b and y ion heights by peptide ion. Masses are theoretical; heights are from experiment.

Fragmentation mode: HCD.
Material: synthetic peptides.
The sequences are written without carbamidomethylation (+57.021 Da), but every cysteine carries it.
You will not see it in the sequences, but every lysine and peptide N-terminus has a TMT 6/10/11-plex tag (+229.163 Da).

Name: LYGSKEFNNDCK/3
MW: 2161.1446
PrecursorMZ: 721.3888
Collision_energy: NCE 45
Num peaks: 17
343.254 999 b1
376.276 529 y1
504.318 50 b5^2+
506.318 360 b2
536.306 999 y2
563.339 250 b3
568.839 130 b6^2+
650.371 210 b4
651.333 180 y3
699.395 60 b8^2+
765.376 200 y4
813.930 40 b10^2+
879.419 170 y5
910.456 30 y11^2+
1026.488 190 y6
1136.672 40 b6
1155.530 90 y7

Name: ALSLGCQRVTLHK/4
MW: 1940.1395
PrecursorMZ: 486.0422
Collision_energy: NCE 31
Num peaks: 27
257.171 629 y2^2+
301.207 60 b1
313.713 70 y3^2+
364.237 20 y4^2+
370.903 20 y7^3+
376.276 999 y1
414.291 150 b2
424.247 100 y8^3+
443.254 100 y9^3+
480.948 80 y10^3+
491.822 40 y6^2+
501.323 420 b3
513.335 360 y2
522.631 70 b12^3+
547.654 30 y12^3+
555.851 90 y7^2+
558.313 90 b8^2+
607.847 90 b9^2+
614.407 80 b4
626.419 50 y3
635.866 140 y8^2+
658.371 619 b10^2+
664.377 569 y9^2+
671.429 80 b5
714.913 729 b11^2+
720.919 70 y10^2+
764.435 60 y11^2+

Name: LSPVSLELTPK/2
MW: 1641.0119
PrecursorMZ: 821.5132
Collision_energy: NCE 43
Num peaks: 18
343.254 509 b1
376.276 250 y1
430.286 460 b2
473.328 999 y2
527.339 30 b3
574.376 140 y3
626.407 140 b4
687.460 60 y4
713.440 180 b5
816.503 40 y5
826.524 90 b6
929.587 20 y6
955.566 230 b7
1016.619 40 y7
1068.650 70 b8
1169.698 40 b9
1212.740 20 y9
1299.772 10 y10

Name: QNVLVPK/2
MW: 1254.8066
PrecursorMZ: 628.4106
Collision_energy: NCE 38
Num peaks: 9
358.229 180 b1
376.276 140 y1
472.272 200 b2
473.328 999 y2
571.340 250 b3
572.397 120 y3
684.424 410 b4
783.493 360 b5
898.592 50 y6

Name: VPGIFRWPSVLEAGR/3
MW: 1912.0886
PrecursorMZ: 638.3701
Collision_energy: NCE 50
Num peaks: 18
175.119 719 y1
232.140 110 y2
303.178 569 y3
329.239 999 b1
426.291 50 b2
432.220 80 y4
450.287 90 b6^2+
483.313 569 b3
543.327 90 b7^2+
545.304 140 y5
596.397 260 b4
635.369 80 b9^2+
644.373 80 y6
731.405 180 y7
743.465 60 b5
792.936 20 y14^2+
828.457 549 y8
1014.537 180 y9

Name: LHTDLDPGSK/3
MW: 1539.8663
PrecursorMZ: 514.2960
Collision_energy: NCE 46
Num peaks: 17
240.660 490 b2^2+
291.184 170 b3^2+
309.195 100 y4^2+
343.254 859 b1
348.698 649 b4^2+
376.276 300 y1
405.240 10 b5^2+
462.753 20 b6^2+
463.308 370 y2
480.313 460 b2
520.329 999 y3
581.361 40 b3
617.382 619 y4
696.388 340 b4
732.409 20 y5
809.472 10 b5
924.499 40 b6

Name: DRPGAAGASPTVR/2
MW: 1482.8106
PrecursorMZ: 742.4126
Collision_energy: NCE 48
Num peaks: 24
175.119 999 y1
274.187 110 y2
345.197 430 b1
399.227 30 b6^2+
427.738 110 b7^2+
463.256 110 b8^2+
472.288 160 y4
492.267 50 y11^2+
501.298 140 b2
506.772 220 b9^2+
555.299 60 b10^2+
559.320 60 y5
570.318 100 y12^2+
605.823 50 b11^2+
630.357 30 y6
655.372 30 b4
687.378 60 y7
758.416 90 y8
829.453 50 y9
854.468 80 b7
886.474 110 y10
925.505 60 b8
983.527 390 y11
1012.537 70 b9

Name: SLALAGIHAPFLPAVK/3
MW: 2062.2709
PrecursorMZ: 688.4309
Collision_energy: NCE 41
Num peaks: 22
317.202 40 b1
322.221 40 y4^2+
376.276 290 y1
430.286 70 b2
475.344 180 y2
496.808 260 b8^2+
501.323 220 b3
532.327 100 b9^2+
546.381 100 y3
580.853 20 b10^2+
614.407 250 b4
643.434 879 y4
654.387 20 b11^2+
685.445 210 b5
742.466 999 b6
756.518 100 y5
855.550 549 b7
903.586 30 y6
992.609 50 b8
1000.639 130 y7
1063.646 10 b9
1071.676 20 y8

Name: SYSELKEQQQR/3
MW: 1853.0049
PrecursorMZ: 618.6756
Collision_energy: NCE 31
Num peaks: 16
175.119 768 y1
303.178 77 y2
317.202 154 b1
480.266 77 b2
559.295 384 y4
567.298 77 b3
579.843 615 y7^2+
583.845 615 b6^2+
648.366 999 b7^2+
687.881 154 y9^2+
688.337 154 y5
696.340 461 b4
712.395 615 b8^2+
769.412 307 y10^2+
776.425 538 b9^2+
840.454 768 b10^2+

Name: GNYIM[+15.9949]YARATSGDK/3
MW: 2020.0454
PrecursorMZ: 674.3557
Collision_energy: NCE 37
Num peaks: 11
376.276 999 y1
401.235 143 b2
548.324 285 y3
564.298 428 b3
599.325 285 y9^2+
635.356 428 y4
677.382 428 b4
736.404 285 y5
807.441 285 y6
823.396 143 b13^2+
824.417 143 b5